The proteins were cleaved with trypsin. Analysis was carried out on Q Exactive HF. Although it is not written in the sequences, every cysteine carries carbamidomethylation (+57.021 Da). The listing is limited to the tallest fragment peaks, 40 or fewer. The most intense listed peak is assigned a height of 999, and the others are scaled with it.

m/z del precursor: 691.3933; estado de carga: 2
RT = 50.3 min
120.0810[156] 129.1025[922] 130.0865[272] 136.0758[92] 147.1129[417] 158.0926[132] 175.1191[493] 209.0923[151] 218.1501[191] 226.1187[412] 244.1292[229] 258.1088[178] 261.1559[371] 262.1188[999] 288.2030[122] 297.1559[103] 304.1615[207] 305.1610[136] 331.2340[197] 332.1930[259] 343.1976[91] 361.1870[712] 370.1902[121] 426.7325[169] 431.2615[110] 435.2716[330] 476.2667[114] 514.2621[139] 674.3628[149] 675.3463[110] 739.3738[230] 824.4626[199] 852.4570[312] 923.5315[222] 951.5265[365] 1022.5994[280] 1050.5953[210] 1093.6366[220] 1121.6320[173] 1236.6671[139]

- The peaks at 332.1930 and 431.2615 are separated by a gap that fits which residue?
  Subtraction gives 99.0685, which matches the residue mass of valine (V) (99.0684).

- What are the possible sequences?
  LEDRPQIVVANK
Estimated confidence: 0.99
Not ruled out: none found

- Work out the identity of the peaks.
  147.11 is y1, 261.16 is y2, 332.19 is y3, 431.26 is y4, 514.26 is b4, 739.37 is b6, 370.19 is b6^2, 852.46 is b7, 426.73 is b7^2, 951.53 is b8, 476.27 is b8^2, 1050.60 is b9, 1121.63 is b10, 129.10 is y1-18, 130.09 is y1-17, 244.13 is y2-17, 361.19 is b6-18^2, 824.46 is a7, 923.53 is a8, 1022.60 is a9, 1093.64 is a10, 226.12 is int(PQ)

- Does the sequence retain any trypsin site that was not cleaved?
  No missed cleavages.

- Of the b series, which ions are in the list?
  b4, b6, b7, b8, b9 and b10.